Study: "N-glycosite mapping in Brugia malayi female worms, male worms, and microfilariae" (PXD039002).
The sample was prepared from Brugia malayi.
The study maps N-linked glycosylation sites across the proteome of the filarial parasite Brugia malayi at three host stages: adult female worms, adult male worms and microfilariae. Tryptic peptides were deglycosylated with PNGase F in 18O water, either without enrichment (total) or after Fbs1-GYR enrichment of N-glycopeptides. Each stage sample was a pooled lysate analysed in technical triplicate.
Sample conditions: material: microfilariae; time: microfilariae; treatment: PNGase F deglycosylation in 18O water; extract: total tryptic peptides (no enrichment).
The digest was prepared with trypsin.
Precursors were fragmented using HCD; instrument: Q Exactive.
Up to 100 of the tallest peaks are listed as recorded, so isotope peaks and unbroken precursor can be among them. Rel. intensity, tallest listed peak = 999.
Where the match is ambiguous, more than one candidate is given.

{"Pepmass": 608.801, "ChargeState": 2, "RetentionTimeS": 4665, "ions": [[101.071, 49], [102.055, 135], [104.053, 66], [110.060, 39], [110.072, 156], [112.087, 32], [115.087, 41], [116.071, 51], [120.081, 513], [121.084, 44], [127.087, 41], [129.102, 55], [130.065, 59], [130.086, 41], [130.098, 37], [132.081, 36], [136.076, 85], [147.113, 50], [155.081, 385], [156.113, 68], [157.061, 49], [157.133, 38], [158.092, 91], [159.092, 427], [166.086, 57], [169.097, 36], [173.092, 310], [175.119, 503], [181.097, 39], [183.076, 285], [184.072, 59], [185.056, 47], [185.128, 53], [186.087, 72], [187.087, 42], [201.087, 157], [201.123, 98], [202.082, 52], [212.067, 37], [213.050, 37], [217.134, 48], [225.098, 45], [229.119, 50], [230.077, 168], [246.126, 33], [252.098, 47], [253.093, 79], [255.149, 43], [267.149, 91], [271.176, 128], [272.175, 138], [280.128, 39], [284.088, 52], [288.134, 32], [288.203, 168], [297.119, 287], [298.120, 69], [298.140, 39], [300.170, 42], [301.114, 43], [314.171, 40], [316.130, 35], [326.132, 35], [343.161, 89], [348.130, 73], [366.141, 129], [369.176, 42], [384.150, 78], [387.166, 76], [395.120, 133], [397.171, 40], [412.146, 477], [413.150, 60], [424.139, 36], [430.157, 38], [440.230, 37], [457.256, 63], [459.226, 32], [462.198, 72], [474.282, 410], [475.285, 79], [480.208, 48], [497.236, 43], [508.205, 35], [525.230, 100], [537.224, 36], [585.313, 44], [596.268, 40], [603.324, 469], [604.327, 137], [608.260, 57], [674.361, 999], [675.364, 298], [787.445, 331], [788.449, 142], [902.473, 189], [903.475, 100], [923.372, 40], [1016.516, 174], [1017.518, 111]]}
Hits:
* EANDLAEWIR: 99%
PTMs: none; Share of listed intensity explained: 68%; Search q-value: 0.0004; Protein: BMA-SPC-1 (Bma-spc-1, A0A0H5S2L4); Position in protein: 1094-1103; Protein's organism: Brugia malayi; Neutral mass: 1215.587 Da
What each peak is: {"102.055": "a1", "112.087": "imm(R-NH3)", "157.133": "internal LA-CO", "158.092": "y1-NH3", "159.092": "imm(W)", "173.092": "a2", "175.119": "y1", "183.076": "b2-H2O", "185.128": "internal LA", "186.087": "internal AN", "201.087": "b2", "201.123": "internal DL-CO", "202.082": "internal ND-CO", "229.119": "internal DL", "230.077": "internal ND", "271.176": "y2-NH3", "272.175": "internal WI-CO", "288.134": "internal EW-CO", "288.203": "y2", "297.119": "b3-H2O", "298.120": "internal EW-H2O", "300.170": "internal WI", "301.114": "internal AND", "314.171": "internal LAE", "316.130": "internal EW", "343.161": "internal NDL", "387.166": "internal AEW", "412.146": "b4-H2O", "413.150": "b4-H2O iso1", "430.157": "b4", "457.256": "y3-NH3", "474.282": "y3", "475.285": "y3 iso1", "525.230": "b5-H2O", "585.313": "y4-H2O", "596.268": "b6-H2O", "603.324": "y4", "604.327": "y4 iso1", "674.361": "y5", "675.364": "y5 iso1", "787.445": "y6", "788.449": "y6 iso1", "902.473": "y7", "903.475": "y7 iso1", "1016.516": "y8", "1017.518": "y8 iso1"}